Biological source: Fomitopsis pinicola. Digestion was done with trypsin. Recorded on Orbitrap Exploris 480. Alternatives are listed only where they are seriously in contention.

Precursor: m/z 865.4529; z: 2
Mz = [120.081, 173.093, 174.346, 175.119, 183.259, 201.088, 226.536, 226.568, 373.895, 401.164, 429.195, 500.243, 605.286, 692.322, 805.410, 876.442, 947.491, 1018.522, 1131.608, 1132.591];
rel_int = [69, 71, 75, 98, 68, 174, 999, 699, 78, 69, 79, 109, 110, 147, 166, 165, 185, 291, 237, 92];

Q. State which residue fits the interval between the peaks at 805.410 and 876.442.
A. The residue mass of alanine (A) is 71.037, which matches the gap of 71.032.

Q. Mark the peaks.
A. 1018.52 [y11]; 1131.61 [y12]; 947.49 [y10]; 201.09 [b2]; 805.41 [y8]; 876.44 [y9]; 692.32 [y7]; 605.29 [y6]; 500.24 [b5]; 429.20 [b4]; 173.09 [a2]

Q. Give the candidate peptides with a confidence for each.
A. AEEVAVLAAALSGSQDAK - 0.99

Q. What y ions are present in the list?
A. y6, y7, y8, y9, y10, y11 and y12.